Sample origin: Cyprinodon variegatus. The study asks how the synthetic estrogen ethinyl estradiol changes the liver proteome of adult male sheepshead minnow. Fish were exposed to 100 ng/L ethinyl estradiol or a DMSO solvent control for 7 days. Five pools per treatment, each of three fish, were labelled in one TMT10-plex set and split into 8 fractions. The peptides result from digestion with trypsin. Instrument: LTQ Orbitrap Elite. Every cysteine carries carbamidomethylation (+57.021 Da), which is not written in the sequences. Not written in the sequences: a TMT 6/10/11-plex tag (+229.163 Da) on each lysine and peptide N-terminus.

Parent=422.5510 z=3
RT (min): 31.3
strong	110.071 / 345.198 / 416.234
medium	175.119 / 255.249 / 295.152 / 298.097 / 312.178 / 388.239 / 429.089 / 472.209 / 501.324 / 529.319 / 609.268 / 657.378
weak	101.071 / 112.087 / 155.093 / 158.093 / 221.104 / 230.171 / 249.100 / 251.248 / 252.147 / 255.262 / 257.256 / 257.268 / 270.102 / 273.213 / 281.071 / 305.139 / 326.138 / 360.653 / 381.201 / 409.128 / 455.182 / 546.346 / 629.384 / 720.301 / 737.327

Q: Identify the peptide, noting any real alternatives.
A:
1. DALQHCHR [firm, 99%]

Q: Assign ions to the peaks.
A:
y1: 175.119
y2: 312.178
y3: 472.209
y4: 609.268
y4^2: 305.139
y5: 737.327
b1: 345.198
b2: 416.234
b3: 529.319
b4: 657.378
y1-17: 158.093
y2-17: 295.152
y3-17: 455.182
y5-17: 720.301
y5-17^2: 360.653
a2: 388.239
a3: 501.324
a4: 629.384
internal HC-28: 270.102
internal HC: 298.097
imm Q: 101.071
imm H: 110.071
imm R-17: 112.087
tag ion: 230.171

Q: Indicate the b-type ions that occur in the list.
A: b1, b2, b3 and b4.

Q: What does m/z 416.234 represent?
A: Assignment for m/z 416.234: b2, i.e. the first 2 residues (DA), charge 1+.